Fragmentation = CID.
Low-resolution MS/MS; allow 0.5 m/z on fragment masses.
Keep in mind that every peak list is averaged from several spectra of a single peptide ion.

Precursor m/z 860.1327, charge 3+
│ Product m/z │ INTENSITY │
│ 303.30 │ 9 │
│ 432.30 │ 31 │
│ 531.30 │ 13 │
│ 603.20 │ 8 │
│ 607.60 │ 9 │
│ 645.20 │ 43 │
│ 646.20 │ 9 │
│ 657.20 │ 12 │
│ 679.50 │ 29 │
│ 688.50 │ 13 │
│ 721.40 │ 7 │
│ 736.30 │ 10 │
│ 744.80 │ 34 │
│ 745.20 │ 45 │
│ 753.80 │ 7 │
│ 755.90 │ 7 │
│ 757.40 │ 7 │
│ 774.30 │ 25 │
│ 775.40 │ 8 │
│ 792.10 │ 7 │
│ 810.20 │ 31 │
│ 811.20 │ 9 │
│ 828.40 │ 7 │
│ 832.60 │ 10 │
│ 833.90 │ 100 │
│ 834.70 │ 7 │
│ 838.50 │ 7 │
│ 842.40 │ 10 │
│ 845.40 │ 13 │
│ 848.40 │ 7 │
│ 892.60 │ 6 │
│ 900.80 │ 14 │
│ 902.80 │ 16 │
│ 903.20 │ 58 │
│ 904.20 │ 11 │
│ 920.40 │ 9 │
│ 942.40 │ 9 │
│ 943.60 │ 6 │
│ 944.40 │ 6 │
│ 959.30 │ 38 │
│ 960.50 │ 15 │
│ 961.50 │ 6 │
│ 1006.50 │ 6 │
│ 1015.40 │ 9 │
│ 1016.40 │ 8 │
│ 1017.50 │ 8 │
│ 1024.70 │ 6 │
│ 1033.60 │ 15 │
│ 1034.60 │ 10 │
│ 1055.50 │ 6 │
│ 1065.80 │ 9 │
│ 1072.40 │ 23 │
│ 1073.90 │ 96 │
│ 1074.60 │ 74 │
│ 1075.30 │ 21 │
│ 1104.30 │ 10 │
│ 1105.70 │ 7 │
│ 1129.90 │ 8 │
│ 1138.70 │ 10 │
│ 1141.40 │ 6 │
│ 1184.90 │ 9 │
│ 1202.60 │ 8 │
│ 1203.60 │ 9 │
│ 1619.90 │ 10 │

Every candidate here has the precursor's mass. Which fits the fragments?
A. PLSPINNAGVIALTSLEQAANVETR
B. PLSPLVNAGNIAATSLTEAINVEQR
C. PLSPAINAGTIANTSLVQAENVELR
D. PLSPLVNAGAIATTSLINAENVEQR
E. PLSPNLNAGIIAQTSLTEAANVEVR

The peptide is PLSPLVNAGAIATTSLINAENVEQR (D).

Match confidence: 99%
Assigned peaks: 303.30 (y2); 432.30 (y3); 531.30 (y4); 603.20 (b13 2+); 645.20 (y5); 646.20 (y5 13C); 688.50 (b15-H2O 2+); 721.40 (b7); 745.20 (b16-H2O 2+); 753.80 (b16 2+); 757.40 (y6-NH3); 774.30 (y6); 810.20 (b17 2+); 828.40 (y7-NH3); 845.40 (y7); 892.60 (a10); 903.20 (b19 2+); 920.40 (b10); 942.40 (y8-NH3); 943.60 (y8-NH3 13C); 959.30 (y8); 1015.40 (b21-H2O 2+ or b11-H2O); 1024.70 (b21 2+); 1033.60 (b11); 1034.60 (b11 13C); 1055.50 (y9-NH3); 1072.40 (y9); 1073.90 (b22 2+); 1138.70 (b23 2+); 1141.40 (y22 2+); 1184.90 (y23 2+); 1202.60 (b24 2+); 1619.90 (b17)